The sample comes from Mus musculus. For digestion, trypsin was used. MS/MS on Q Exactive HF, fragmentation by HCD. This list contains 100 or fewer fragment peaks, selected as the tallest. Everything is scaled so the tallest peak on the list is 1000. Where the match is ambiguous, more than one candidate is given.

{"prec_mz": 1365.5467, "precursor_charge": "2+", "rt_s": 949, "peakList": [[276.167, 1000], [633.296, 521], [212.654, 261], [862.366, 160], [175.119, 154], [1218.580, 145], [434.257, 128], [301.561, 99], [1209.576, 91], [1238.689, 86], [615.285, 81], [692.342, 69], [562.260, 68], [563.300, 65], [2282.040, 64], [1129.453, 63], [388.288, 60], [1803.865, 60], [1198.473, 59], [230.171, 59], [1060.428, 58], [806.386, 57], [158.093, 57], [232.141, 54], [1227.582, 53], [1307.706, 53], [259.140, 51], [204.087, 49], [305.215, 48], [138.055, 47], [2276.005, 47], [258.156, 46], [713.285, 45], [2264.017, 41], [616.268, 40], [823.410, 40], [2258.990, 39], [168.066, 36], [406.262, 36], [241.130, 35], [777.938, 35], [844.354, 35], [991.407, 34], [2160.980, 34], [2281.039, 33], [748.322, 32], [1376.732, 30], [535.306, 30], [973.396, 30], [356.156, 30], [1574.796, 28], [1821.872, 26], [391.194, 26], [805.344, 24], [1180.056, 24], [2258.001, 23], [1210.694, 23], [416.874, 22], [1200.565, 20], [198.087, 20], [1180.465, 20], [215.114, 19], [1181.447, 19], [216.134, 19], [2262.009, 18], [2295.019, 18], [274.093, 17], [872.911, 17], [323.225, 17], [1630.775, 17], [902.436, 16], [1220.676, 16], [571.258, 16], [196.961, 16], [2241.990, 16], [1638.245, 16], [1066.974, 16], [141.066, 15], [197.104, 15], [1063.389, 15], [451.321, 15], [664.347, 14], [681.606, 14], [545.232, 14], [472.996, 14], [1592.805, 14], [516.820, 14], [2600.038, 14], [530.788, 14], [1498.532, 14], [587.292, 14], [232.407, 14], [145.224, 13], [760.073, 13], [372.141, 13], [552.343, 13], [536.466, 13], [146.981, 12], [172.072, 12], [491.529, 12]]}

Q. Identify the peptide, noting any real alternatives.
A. (tmtpro)-EEENK(tmtpro)S(ph)S(ph)S(ph)EGGDAGNDTR - 99%

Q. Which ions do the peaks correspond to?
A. 276.17 = y2, 633.30 = y6, 862.37 = y9, 175.12 = y1, 434.26 = b1, 1238.69 = b5, 615.29 = y6-H2O, 692.34 = b3, 562.26 = y5, 563.30 = b2, 1060.43 = y11-H3PO4, 806.39 = b4, 158.09 = y1-NH3, 1307.71 = b6-H3PO4, 259.14 = y2-NH3, 305.22 = intact tag, 258.16 = y2-H2O, 616.27 = y6-NH3, 406.26 = a1, 844.35 = y9-H2O, 991.41 = y10, 748.32 = y7, 535.31 = a2, 973.40 = y10-H2O, 391.19 = y3, 805.34 = y8, 1210.69 = a5, 1220.68 = b5-H2O, 664.35 = a3, 545.23 = y5-NH3, 172.07 = internal GN

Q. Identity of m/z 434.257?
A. The peak at m/z 434.257 is assigned to b1, which represents the first residue (E), charge 1+.

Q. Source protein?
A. Hepatoma-derived growth factor-related protein 3 (Hdgfl3, Q9JMG7), residues 172 to 189.

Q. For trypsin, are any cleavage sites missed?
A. Yes, 1; the enzyme did not cut after K5.